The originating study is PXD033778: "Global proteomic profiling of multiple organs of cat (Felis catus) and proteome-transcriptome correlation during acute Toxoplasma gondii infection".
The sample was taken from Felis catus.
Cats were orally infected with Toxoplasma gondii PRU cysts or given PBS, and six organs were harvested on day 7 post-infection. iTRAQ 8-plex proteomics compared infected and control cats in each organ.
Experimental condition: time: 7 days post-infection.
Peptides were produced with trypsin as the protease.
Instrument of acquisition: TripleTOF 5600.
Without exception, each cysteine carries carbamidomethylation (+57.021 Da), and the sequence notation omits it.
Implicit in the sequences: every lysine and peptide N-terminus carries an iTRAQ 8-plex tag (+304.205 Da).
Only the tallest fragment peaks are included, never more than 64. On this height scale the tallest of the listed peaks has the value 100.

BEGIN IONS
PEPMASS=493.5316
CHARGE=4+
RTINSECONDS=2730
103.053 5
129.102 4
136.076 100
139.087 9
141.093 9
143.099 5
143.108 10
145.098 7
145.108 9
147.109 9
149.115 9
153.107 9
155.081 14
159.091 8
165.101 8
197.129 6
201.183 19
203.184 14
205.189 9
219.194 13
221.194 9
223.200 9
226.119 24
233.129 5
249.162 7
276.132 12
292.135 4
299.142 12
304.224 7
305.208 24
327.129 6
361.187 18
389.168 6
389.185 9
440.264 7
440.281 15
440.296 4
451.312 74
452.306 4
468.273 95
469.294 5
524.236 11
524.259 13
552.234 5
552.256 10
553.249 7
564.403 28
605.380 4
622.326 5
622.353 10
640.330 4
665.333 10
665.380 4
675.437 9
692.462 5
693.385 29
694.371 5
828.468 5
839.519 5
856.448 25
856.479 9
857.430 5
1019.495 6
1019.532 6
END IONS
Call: YPGAYYIFQIK
Estimated probability: 0.99
Modifications: only the fixed ones | Precursor mass error: -7.8 ppm | Matched intensity: 53%
Peak labels: 451.312 (y1), 564.403 (y2), 692.462 (y3), 839.519 (y4), 468.273 (b1), 622.353 (b3), 693.385 (b4), 856.448 (b5), 1019.532 (b6), 675.437 (y3-NH3), 440.281 (a1), 155.081 (int PG), 226.119 (int PGA), 276.132 (int FQ), 136.076 (Imm-Y)